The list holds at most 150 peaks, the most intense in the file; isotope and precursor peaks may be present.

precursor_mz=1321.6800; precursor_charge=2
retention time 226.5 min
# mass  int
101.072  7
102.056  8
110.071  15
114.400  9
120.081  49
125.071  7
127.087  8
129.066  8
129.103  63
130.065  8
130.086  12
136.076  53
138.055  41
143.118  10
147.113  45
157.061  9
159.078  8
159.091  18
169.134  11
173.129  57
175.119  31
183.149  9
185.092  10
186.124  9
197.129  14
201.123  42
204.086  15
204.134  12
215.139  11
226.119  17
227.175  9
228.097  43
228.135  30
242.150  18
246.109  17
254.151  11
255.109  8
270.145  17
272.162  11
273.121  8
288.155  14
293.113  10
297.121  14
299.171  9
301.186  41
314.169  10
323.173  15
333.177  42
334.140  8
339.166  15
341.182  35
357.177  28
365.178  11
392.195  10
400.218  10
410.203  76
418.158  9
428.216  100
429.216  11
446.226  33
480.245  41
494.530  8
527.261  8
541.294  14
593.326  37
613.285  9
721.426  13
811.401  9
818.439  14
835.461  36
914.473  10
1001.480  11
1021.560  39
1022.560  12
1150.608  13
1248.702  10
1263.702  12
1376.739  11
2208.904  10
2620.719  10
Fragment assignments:
428.216  b5-H2O
129.103  y1-H2O
173.129  a2
136.076  imm. Y
120.081  imm. F
147.113  y1
228.097  int(SSA-H2O)
201.123  b2
333.177  y3
480.245  y4
1021.560  y9
593.326  y5
835.461  y7
446.226  b5
228.135  int(IN)
357.177  b4-H2O
246.109  int(SSA)
270.145  b3-H2O
288.155  b3
541.294  b6-H2O
818.439  y7-NH3
1150.608  y10
721.426  y6
1263.702  y11
1022.560  y9 isotope
130.086  y1-NH3
254.151  int(SAI-H2O)
272.162  int(SAI)
429.216  b5-H2O isotope
299.171  int(AIN)
227.175  int(LL)
255.109  int(NAS-H2O)
334.140  int(FGE)
102.056  imm. E
159.078  int(SA)
273.121  int(NAS)
Top candidate: SLSSAINASTGNYLLESVNKLFGEK - very likely, 90%
Modifications: none
Chemical formula: C116H188N30O40
Mass error: -5.5 ppm
Intensity explained: 60%
Protein: Plasminogen activator inhibitor 2 (SERPINB2, P05120)
Protein's organism: Homo sapiens
Neutral mass: 2641.345 Da
Order taken from the database: S1-L2, S4-A5, I6-L14, S17-V18, G23-E24

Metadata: Species of origin: Homo sapiens. The peptides come from proteins digested with trypsin. The technique used to fragment the peptides was HCD.